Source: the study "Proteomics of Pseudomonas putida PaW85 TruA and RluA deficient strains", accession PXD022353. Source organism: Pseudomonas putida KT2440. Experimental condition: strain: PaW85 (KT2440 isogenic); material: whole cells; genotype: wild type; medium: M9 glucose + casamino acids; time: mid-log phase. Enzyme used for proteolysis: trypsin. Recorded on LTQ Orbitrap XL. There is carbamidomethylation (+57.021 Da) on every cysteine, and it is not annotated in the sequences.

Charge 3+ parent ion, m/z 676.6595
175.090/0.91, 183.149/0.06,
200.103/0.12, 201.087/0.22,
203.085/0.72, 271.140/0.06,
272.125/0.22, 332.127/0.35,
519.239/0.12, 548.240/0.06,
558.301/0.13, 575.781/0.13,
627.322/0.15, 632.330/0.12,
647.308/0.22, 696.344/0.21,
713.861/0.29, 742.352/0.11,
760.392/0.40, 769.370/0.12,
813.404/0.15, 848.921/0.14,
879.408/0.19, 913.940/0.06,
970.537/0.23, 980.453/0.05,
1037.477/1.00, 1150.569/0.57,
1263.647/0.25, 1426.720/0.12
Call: MAEAAQYLLGTHDFSAFR
How sure: very likely
Could also be: MAEAAQYLIGTHDFSAFR (long shot)
Leucine and isoleucine cannot be told apart here.
PTMs: none
Molecular formula: C91H134N24O27S
Calculated mass: 2026.9571 Da
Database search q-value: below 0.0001
Protein match: tRNA pseudouridine synthase A (truA, A0A140FW51)
Organism: Pseudomonas putida
Peak identities, taking the likeliest candidate:
- a2, 175.090
- int. AQ, 200.103
- int. AE, 201.087
- b2, 203.085
- int. AAQ, 271.140
- int. AEA, 272.125
- b3, 332.127
- y9 2+, 519.239
- y10 2+, 575.781
- y5, 627.322
- y11 2+, 632.330
- y12 2+, 713.861
- y6, 742.352
- y13-NH3 2+, 769.370
- y14 2+, 813.404
- y15 2+, 848.921
- y7, 879.408
- y8, 980.453
- y9, 1037.477
- y10, 1150.569
- y11, 1263.647
- y12, 1426.720